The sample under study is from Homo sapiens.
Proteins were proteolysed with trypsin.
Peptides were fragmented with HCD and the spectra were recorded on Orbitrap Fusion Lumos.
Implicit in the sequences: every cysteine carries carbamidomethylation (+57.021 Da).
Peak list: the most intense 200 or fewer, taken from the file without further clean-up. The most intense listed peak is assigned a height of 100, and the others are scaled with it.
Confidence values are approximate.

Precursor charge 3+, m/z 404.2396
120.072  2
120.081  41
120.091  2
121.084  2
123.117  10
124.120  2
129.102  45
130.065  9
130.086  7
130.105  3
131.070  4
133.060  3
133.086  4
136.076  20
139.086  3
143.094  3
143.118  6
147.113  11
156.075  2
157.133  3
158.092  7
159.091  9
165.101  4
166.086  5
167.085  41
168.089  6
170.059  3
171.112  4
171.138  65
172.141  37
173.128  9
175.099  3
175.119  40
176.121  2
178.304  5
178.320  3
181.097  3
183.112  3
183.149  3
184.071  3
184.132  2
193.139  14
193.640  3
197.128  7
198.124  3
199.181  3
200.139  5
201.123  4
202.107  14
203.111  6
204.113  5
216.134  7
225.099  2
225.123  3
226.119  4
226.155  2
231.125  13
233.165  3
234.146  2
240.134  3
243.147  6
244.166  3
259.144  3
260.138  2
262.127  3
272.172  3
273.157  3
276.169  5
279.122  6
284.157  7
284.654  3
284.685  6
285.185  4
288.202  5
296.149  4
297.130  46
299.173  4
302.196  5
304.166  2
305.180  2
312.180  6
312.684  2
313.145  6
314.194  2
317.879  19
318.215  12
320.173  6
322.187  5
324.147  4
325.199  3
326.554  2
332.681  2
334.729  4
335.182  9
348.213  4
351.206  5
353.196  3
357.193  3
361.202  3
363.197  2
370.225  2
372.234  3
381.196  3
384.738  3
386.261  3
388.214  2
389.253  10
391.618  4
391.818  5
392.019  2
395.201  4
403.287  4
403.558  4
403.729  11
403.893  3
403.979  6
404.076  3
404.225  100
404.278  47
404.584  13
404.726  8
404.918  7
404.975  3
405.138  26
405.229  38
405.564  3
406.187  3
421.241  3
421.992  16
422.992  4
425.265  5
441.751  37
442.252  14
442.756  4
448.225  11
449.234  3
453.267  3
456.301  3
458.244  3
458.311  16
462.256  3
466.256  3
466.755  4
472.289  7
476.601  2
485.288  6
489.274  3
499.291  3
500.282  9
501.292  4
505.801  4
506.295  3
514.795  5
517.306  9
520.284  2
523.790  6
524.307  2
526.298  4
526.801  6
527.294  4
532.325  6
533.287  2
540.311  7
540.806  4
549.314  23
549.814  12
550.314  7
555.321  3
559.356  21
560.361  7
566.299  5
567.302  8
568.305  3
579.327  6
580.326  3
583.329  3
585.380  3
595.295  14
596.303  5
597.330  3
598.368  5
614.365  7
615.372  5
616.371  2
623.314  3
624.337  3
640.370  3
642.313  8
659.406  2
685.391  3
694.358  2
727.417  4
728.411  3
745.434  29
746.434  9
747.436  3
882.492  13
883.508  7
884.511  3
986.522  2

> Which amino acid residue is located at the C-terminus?
Residue: arginine (R).

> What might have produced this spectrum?
ISKHWTGILR
Assignment confidence: confident

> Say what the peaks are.
158.092 y1-NH3, 159.091 immonium W, 173.128 a2, 175.119 y1, 176.121 y1 M+1, 183.112 b2-H2O, 201.123 b2, 288.202 y2, 441.751 y7++, 442.252 y7++ M+1, 442.756 y7++ M+2, 458.311 y4, 462.256 b8++, 505.801 y8++, 540.311 y9-H2O++, 540.806 y9-NH3++, 549.314 y9++, 549.814 y9++ M+1, 550.314 y9++ M+2, 559.356 y5, 560.361 y5 M+1, 727.417 y6-H2O, 728.411 y6-NH3, 745.434 y6, 746.434 y6 M+1, 747.436 y6 M+2, 882.492 y7

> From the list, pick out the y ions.
y1, y2, y4, y5, y6, y7, y8 and y9.